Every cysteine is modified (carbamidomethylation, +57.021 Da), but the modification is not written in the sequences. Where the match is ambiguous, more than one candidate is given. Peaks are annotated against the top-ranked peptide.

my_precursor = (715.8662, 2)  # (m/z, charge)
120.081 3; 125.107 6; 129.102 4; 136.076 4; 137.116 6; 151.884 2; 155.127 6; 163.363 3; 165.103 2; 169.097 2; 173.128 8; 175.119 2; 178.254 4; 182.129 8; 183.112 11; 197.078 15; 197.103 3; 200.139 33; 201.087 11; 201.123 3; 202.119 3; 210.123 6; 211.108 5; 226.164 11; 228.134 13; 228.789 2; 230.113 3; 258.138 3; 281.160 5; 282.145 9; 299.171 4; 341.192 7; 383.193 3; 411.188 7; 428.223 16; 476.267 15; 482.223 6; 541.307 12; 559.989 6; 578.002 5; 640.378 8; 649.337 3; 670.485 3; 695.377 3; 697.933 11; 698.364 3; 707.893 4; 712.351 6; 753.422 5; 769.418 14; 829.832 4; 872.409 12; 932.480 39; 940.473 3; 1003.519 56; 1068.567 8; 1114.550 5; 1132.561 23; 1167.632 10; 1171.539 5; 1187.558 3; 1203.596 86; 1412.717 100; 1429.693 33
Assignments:
| m/z | ion |
|---|---|
| 136.08 | immonium Y |
| 137.12 | y1-H2O |
| 155.13 | y1 |
| 173.13 | internal LS-CO |
| 183.11 | internal LS-H2O |
| 200.14 | a2 |
| 201.09 | internal AE |
| 201.12 | internal LS |
| 210.12 | b2-H2O |
| 211.11 | b2-NH3 |
| 226.16 | y2 |
| 228.13 | b2 |
| 281.16 | b3-H2O |
| 282.15 | b3-NH3 |
| 299.17 | b3 |
| 341.19 | y3 |
| 411.19 | b4-NH3 |
| 428.22 | y4 |
| 482.22 | b5-NH3 |
| 541.31 | y5 |
| 640.38 | y6 |
| 769.42 | y7 |
| 872.41 | b8-H2O |
| 932.48 | y8 |
| 1114.55 | y10-H2O |
| 1132.56 | y10 |
| 1187.56 | b11-H2O |
| 1203.60 | y11 |
Candidates:
  QVAEAYEVLSDAK[Label:13C(6)15N(2)] [very high]
Formula: C56[13C]6H99N13[15N]2O23 | Calculated monoisotopic mass: 1429.7180 Da | Precursor mass error: -0.1 ppm | Backbone bonds with an ion: 10 of 12

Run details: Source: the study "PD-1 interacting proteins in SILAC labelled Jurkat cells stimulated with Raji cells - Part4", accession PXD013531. The sample is from Homo sapiens. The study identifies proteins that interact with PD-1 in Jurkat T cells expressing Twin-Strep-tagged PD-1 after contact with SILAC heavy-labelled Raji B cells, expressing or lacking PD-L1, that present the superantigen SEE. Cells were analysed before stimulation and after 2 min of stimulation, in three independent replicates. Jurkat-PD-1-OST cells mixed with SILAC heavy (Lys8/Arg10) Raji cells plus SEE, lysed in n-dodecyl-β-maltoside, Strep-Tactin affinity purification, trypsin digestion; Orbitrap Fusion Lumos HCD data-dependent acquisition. Conditions of this sample: strain: Jurkat T cells with heavy-labelled Raji B cells; material: PD-1-OST affinity-purified complexes from cell lysate; extract: Strep-Tactin affinity purification. The digesting enzyme was trypsin. MS used: Orbitrap Fusion Lumos. Charge deconvolution was applied to those fragments whose charge was readable.